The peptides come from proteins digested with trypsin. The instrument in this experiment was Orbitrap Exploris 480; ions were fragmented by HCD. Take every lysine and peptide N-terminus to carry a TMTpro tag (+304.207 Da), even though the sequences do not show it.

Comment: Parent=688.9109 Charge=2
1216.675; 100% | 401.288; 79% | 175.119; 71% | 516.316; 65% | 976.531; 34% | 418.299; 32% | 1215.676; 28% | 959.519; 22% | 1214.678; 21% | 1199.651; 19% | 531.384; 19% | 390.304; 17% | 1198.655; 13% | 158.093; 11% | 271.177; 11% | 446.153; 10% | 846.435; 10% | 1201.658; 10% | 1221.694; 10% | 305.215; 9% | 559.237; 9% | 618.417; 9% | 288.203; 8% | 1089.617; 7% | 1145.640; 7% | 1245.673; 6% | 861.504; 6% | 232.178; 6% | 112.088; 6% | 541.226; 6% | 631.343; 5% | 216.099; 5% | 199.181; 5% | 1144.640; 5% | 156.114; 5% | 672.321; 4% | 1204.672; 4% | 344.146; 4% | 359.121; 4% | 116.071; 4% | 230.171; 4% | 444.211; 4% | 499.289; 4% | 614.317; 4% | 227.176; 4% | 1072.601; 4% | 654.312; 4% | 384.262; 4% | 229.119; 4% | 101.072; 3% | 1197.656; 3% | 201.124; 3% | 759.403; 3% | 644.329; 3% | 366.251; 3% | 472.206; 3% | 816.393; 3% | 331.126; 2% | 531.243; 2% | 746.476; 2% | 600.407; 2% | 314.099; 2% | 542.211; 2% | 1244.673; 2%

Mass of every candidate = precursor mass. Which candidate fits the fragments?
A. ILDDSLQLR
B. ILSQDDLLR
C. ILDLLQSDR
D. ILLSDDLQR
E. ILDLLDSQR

B
The counts of b and y ions that match are 7 for A, 15 for B, 5 for C, 5 for D and 5 for E.

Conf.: high
Interpreted peaks:
mz,ion
101.072,Q immonium
112.088,R-NH3 immonium
158.093,y1-NH3
175.119,y1
199.181,internal LL-CO
201.124,internal LS
216.099,internal SQ
227.176,internal LL
229.119,internal DL
271.177,y2-NH3
288.203,y2
305.215,intact tag
331.126,internal SQD
344.146,internal DDL
359.121,internal QDD
384.262,y3-NH3
390.304,a1
401.288,y3
418.299,b1
444.211,internal LSQD
446.153,internal SQDD
472.206,internal QDDL
499.289,y4-NH3
516.316,y4
531.384,b2
600.407,b3-H2O
614.317,y5-NH3
618.417,b3
631.343,y5
746.476,b4
759.403,y6
846.435,y7
861.504,b5
959.519,y8
976.531,b6
1089.617,b7